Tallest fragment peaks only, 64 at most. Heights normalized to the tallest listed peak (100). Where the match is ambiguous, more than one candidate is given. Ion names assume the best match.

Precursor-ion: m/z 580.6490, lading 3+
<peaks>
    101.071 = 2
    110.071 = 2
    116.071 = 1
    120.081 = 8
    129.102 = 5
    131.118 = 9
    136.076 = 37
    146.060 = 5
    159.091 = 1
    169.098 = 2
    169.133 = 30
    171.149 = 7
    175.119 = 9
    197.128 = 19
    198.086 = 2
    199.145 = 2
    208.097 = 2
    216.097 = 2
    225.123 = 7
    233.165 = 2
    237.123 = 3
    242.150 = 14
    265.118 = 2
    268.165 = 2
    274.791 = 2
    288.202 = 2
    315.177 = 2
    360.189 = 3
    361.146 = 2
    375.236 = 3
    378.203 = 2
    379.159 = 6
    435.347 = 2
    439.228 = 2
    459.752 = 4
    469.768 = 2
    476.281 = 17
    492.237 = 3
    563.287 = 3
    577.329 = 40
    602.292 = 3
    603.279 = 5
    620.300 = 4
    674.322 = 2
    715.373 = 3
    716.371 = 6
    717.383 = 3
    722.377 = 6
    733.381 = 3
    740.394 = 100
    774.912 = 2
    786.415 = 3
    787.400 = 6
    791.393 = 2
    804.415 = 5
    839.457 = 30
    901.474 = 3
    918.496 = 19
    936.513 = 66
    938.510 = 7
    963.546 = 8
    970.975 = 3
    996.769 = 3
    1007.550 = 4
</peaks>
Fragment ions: 101.07 (immonium Q); 136.08 (immonium Y); 169.10 (internal AP); 169.13 (internal PV-CO); 175.12 (y1); 197.13 (internal PV); 198.09 (internal NT-H2O); 216.10 (internal NT); 225.12 (b2-NH3); 237.12 (internal TY-CO); 242.15 (b2); 265.12 (internal TY); 268.17 (internal APV); 288.20 (y2); 360.19 (internal PVY); 375.24 (y3); 378.20 (internal TYL); 379.16 (internal NTY); 439.23 (b4-H2O); 459.75 (y8-H2O++); 476.28 (y4); 577.33 (y5); 602.29 (b5-H2O); 603.28 (b5-NH3); 620.30 (b5); 715.37 (b6-H2O); 716.37 (b6-NH3); 722.38 (y6-H2O); 733.38 (b6); 740.39 (y6); 786.42 (b7-H2O); 787.40 (b7-NH3); 804.42 (b7); 839.46 (y7); 901.47 (b8); 918.50 (y8-H2O); 936.51 (y8); 1007.55 (y9)
Match: LQNTYLAPVYTTSLR - confident, 99%
Calculated mass: 1738.9254 Da
Precursor mass error: -0.1 ppm
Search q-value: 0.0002
Observed mass: 1738.925 Da
Residues whose order the peaks leave open: L1-Q2, N3-Y5

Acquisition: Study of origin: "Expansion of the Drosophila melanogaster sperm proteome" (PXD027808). Sample: Drosophila melanogaster. Proteomic analysis of sperm isolated from seminal vesicles of Drosophila melanogaster males to expand the sperm proteome. Sperm came from 7-day-old virgin and mated males, about 300 males pooled per replicate, with two biological replicates per condition planned. Sperm in LDS buffer with reducing agent, 1D SDS-PAGE, in-gel trypsin digestion; nano C18 EASY-spray column, 120 min acetonitrile gradient; Q Exactive, data-dependent Top 20 MS/MS. Experimental condition: strain: w1118; material: sperm from seminal vesicles; time: 7 days old; medium: cornmeal medium. The digestion used trypsin. Acquisition instrument: Q Exactive.